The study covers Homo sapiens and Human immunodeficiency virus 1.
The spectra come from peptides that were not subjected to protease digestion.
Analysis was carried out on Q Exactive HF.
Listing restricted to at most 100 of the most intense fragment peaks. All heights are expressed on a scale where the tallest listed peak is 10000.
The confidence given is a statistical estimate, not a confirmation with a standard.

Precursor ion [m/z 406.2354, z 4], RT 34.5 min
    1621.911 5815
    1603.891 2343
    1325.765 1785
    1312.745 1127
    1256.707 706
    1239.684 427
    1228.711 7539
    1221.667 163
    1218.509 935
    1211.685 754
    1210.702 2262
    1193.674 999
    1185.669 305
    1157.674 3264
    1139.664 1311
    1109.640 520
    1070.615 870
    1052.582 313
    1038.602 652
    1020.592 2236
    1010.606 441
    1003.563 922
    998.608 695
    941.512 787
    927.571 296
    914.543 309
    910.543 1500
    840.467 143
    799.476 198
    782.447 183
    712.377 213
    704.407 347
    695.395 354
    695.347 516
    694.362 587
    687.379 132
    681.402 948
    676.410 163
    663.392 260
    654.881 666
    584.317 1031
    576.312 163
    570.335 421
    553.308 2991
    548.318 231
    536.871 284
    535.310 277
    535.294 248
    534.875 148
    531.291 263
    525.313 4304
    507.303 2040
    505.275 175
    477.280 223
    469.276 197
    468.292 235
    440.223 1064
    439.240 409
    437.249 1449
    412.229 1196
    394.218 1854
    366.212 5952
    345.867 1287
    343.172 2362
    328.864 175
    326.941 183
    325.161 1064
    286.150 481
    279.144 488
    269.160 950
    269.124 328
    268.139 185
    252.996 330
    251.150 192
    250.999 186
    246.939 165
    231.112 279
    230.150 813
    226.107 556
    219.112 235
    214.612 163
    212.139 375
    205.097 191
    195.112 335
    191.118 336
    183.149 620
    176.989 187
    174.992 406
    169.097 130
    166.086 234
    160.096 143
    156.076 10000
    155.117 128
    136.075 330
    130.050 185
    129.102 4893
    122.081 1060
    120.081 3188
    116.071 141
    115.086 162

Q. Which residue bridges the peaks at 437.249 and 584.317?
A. The difference is 147.068, which corresponds to phenylalanine (F), residue mass 147.068.

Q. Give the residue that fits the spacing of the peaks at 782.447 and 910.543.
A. A gap of 128.096 fits lysine (K), residue mass 128.095.

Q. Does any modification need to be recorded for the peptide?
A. No, nothing to report.

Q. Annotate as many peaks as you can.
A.
120.081: Imm-F
156.076: y1
169.097: internal AP
191.118: internal FA-CO
212.139: internal KT-H2O
219.112: internal FA
230.150: internal KT
251.150: y2-H2O
268.139: b2-H2O
269.124: b2-NH3
269.160: y2
286.150: b2
325.161: b3-H2O
343.172: b3
366.212: y3
412.229: y7-NH3^2
437.249: y4
440.223: b4
505.275: internal TKQF
525.313: a5
535.294: b5-H2O
535.310: y9^2
553.308: b5
584.317: y5
663.392: b6-H2O
681.402: b6
695.347: y6-NH3
712.377: y6
782.447: b7
840.467: y7
910.543: b8
941.512: y8
1010.606: a9
1020.592: b9-H2O
1038.602: b9
1052.582: y9-NH3
1157.674: a10
1185.669: b10
1228.711: a11
1239.684: b11-NH3
1256.707: b11
1621.911: precursor

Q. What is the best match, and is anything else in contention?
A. ERGPIKTKQFAPIH
Estimated confidence: 99%

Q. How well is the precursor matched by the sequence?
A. By calculation the m/z is 406.2348, which means an error of +1.5 ppm.

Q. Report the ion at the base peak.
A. Identity of m/z 156.076: y1 - the last residue (H), charge 1+.

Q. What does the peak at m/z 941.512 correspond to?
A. The ion y8 accounts for m/z 941.512: the last 8 residues (TKQFAPIH), charge 1+.

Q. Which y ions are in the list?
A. y1, y2, y3, y4, y5, y6, y7, y8 and y9.